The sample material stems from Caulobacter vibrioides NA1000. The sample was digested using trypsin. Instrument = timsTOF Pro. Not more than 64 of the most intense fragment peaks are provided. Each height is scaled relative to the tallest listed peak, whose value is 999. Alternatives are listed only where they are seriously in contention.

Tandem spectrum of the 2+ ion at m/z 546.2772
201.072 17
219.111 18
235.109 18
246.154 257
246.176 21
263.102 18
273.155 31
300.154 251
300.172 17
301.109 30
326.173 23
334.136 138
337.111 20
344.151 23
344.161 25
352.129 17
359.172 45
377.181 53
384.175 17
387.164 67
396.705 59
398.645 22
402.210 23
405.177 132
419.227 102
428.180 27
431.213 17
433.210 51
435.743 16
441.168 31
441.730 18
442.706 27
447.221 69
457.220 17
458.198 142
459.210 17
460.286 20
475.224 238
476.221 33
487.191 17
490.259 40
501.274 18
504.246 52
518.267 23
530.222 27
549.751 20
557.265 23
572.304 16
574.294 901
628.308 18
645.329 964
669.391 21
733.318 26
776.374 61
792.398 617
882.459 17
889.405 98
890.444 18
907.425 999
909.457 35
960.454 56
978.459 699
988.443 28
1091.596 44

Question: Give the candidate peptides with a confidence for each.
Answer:
* IADFAVNDAR (99%)

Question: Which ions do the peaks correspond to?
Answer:
246.154 y2
475.224 y4
574.294 y5
645.329 y6
792.398 y7
396.705 y7^2
907.425 y8
978.459 y9
300.154 b3
447.221 b4
458.198 y4-NH3
557.265 y5-NH3
628.308 y6-NH3
889.405 y8-H2O
960.454 y9-H2O
419.227 a4
219.111 int(FA)
235.109 int(DF-CO)
263.102 int(DF)
334.136 int(ADF)
405.177 int(ADFA)

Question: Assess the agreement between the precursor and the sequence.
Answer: -0.8 ppm, based on a calculated m/z of 546.2776.

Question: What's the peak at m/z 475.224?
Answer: At m/z 475.224 the ion is y4, which denotes the last 4 residues (NDAR), charge 1+.